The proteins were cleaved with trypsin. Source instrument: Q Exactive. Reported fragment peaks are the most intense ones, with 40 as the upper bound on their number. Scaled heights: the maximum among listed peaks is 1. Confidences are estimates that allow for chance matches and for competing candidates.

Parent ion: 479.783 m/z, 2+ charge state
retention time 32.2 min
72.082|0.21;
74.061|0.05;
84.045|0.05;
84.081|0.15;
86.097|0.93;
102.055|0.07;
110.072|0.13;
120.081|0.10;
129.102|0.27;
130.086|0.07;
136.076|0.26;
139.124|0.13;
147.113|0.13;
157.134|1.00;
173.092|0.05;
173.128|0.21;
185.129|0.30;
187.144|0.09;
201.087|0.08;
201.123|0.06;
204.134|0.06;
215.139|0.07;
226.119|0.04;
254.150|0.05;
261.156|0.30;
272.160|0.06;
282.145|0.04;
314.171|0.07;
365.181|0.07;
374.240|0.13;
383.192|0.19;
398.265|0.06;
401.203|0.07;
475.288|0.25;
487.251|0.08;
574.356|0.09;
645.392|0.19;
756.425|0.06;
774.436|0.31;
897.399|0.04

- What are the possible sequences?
  AIEAVTINK (secure)

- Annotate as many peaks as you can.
  imm(V) = 72.082 | imm(T) = 74.061 | imm(E-H2O) = 84.045 | imm(K-NH3) = 84.081 | imm(L/I) = 86.097 | imm(E) = 102.055 | y(1)-H2O = 129.102 | y(1)-NH3 = 130.086 | y(1) = 147.113 | a(2) = 157.134 | int EA-CO = 173.092 | int VT-CO = 173.128 | b(2) = 185.129 | int TI-CO = 187.144 | int EA = 201.087 | int VT = 201.123 | int TI = 215.139 | int AVT-H2O = 254.150 | y(2) = 261.156 | int AVT = 272.160 | b(3) = 314.171 | y(3) = 374.240 | int EAVT = 401.203 | y(4) = 475.288 | y(5) = 574.356 | y(6) = 645.392 | y(7)-H2O = 756.425 | y(7) = 774.436